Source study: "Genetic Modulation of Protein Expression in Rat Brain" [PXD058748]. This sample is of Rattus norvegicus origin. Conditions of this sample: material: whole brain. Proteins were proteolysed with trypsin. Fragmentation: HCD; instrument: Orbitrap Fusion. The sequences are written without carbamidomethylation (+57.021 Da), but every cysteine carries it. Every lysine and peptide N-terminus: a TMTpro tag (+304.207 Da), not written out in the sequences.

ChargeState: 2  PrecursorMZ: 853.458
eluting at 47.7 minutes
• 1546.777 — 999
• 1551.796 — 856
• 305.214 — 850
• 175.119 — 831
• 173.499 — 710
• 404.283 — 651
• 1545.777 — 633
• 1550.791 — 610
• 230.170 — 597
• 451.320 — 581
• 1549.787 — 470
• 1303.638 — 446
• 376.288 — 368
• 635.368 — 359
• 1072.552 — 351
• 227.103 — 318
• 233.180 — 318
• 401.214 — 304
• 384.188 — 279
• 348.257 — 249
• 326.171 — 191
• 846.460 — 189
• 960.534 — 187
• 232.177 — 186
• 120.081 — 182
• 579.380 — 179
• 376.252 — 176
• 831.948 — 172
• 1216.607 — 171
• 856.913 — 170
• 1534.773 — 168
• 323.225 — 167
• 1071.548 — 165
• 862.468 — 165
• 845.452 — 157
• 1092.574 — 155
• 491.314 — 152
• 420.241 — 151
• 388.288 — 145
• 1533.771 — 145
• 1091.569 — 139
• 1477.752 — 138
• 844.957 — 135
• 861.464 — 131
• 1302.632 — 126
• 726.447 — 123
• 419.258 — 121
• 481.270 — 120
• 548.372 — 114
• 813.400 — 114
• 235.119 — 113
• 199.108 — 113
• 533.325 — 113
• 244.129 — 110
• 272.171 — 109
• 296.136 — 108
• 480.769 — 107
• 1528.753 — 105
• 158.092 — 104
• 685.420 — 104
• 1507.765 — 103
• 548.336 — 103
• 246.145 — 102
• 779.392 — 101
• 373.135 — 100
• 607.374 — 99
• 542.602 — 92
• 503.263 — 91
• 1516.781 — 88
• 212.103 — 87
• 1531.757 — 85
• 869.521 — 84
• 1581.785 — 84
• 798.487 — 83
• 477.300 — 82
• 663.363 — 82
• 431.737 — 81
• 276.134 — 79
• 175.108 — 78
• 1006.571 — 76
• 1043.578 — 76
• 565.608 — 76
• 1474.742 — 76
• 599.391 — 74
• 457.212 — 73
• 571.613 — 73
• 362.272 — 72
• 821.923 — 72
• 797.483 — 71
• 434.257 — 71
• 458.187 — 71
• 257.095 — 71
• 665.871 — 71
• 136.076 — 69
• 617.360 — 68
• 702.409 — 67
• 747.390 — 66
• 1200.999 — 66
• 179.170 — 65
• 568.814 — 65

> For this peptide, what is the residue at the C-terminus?
Residue: arginine (R).

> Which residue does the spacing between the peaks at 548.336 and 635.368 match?
The separation is 87.032, consistent with serine (S) at residue mass 87.032.

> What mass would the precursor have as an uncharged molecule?
Result 1704.901 Da; calc: (m/z − 1.00728) × 2.

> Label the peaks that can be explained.
175.119 y1+ | 401.214 y3+ | 845.452 y7+ | 1071.548 y9+ | 1302.632 y12+ | 404.283 b1+ | 491.314 b2+ | 548.336 b3+ | 635.368 b4+ | 861.464 b6+ | 960.534 b7+ | 1091.569 b8+ | 158.092 y1-NH3+ | 384.188 y3-NH3+ | 617.360 b4-H2O+ | 376.288 a1+ | 607.374 a4+ | 326.171 PEV internal | 457.212 PEVM internal | 305.214 intact tag | 1092.574 b8+ isotope

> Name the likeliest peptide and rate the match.
VSGSPEVMLTPER - 99%